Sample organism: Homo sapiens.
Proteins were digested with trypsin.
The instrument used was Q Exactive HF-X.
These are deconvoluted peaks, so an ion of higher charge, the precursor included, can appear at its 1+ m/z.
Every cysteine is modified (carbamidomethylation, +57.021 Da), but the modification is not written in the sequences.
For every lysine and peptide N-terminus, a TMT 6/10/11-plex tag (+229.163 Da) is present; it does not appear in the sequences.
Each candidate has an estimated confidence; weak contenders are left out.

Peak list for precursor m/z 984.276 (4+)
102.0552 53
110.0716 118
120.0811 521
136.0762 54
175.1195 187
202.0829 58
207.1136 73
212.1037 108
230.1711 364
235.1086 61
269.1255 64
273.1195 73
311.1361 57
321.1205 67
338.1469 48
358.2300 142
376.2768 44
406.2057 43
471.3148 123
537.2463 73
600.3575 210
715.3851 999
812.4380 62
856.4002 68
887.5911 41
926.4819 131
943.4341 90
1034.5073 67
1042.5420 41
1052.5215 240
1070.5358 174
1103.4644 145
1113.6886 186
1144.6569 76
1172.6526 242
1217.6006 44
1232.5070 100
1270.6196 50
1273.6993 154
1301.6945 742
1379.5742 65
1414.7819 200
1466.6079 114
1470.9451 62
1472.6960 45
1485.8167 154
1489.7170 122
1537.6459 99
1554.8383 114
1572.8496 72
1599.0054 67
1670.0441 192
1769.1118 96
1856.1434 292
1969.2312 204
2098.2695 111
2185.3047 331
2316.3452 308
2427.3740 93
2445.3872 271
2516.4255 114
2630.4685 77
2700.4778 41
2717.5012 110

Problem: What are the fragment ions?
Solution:
  175.1195 y1 +R
  887.5911 y5
  1113.6886 y7 +PE
  1470.9451 y8 +K
  1599.0054 y9 +Q
  1670.0441 y10 +A
  1769.1118 y11 +V
  1856.1434 y12 +S
  1969.2312 y13 +L
  2098.2695 y14 +E
  2185.3047 y15 +S
  2316.3452 y16 +M
  2445.3872 y17 +E
  2516.4255 y18 +A
  2630.4685 y19 +N
  2717.5012 y20 +S
  358.2300 b1 +Q
  471.3148 b2 +L
  600.3575 b3 +E
  715.3851 b4 +D
  812.4380 b5 +P
  926.4819 b6 +N
  1070.5358 b8 +GS
  1217.6006 b9 +F
  1489.7170 b12 +SNA
  2427.3740 y17-H2O
  2700.4778 y20-NH3
  1052.5215 b8-H2O
  1472.6960 b12-NH3
  1042.5420 a8
  202.0829 int(SN)
  207.1136 int(SF-CO)
  212.1037 int(PN)
  235.1086 int(SF)
  269.1255 int(PNG)
  273.1195 int(SNA)
  102.0552 imm E
  120.0811 imm F
  230.1711 whole tag

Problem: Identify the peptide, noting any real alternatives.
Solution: QLEDPNGSFSNAEMSELSVAQKPEKLLER
Conf.: confident, 99%